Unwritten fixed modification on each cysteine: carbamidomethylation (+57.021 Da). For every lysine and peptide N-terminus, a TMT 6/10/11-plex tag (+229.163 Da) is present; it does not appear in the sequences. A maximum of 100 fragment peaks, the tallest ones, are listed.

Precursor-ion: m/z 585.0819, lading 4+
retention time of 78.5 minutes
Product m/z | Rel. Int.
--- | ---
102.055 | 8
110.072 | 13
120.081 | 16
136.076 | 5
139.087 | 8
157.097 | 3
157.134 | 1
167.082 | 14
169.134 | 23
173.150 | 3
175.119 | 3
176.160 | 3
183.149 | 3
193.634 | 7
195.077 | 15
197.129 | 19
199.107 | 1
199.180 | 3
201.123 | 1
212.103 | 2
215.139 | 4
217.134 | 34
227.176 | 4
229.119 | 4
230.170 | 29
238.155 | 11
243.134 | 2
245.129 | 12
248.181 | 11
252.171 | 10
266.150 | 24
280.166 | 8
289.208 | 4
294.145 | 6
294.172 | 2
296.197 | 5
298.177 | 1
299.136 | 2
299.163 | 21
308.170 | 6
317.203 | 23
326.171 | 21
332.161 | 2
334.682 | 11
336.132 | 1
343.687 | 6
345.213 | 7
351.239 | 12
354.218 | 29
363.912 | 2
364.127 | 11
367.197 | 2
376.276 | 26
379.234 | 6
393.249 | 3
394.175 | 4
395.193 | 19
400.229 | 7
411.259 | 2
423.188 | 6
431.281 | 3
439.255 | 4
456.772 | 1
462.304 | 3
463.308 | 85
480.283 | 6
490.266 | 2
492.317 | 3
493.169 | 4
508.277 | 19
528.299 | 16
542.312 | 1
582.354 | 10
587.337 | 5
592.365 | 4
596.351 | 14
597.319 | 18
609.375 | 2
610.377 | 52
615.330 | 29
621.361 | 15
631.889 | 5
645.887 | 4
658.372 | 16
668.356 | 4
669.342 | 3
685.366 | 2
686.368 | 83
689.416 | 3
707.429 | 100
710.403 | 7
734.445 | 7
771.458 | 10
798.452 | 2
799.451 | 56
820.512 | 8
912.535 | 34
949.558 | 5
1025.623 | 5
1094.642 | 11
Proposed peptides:
  SPNSAILLS[Phospho]PVEIPFSK (secure)
Share of listed intensity explained: 69%
From protein: Syntabulin (Sybu, Q8BHS8)
Taxon: Mus musculus
Neutral mass: 2336.298 Da
Annotated peaks: {"376.276": "y1+", "463.308": "y2+", "610.377": "y3+", "707.429": "y4+", "354.218": "y4++", "820.512": "y5+", "949.558": "y6+", "317.203": "b1+", "528.299": "b3+", "615.330": "b4+", "686.368": "b5+", "799.451": "b6+", "912.535": "b7+", "1025.623": "b8+", "592.365": "y3-H2O+", "689.416": "y4-H2O+", "345.213": "y4-H2O++", "597.319": "b4-H2O+", "668.356": "b5-H2O+", "669.342": "b5-NH3+", "1094.642": "b9-H3PO4+", "289.208": "a1+", "587.337": "a4+", "658.372": "a5+", "771.458": "a6+", "169.134": "internal PV-CO", "197.129": "internal PV", "199.180": "internal IL-CO", "201.123": "internal VE-CO", "212.103": "internal PN", "215.139": "internal EI-CO", "217.134": "internal PF-CO", "227.176": "internal IL", "229.119": "internal VE", "243.134": "internal EI", "245.129": "internal PF", "299.136": "internal PNS", "326.171": "internal PVE", "332.161": "internal PFS", "364.127": "internal S[Phospho]PV", "394.175": "internal LLS[Phospho]", "439.255": "internal PVEI", "493.169": "internal S[Phospho]PVE", "102.055": "imm(E)", "120.081": "imm(F)", "230.170": "tag ion"}

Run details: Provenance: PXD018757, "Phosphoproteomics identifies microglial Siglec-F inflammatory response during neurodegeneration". The biological material was derived from Mus musculus. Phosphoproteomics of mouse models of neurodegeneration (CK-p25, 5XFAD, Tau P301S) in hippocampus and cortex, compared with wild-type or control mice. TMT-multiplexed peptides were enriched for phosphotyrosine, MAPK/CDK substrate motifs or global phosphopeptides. Recorded for this sample: method: TMT labelled, phosphopeptide enrichment, LC-MS/MS. Peptides were produced with trypsin as the protease. The data were collected using HCD fragmentation.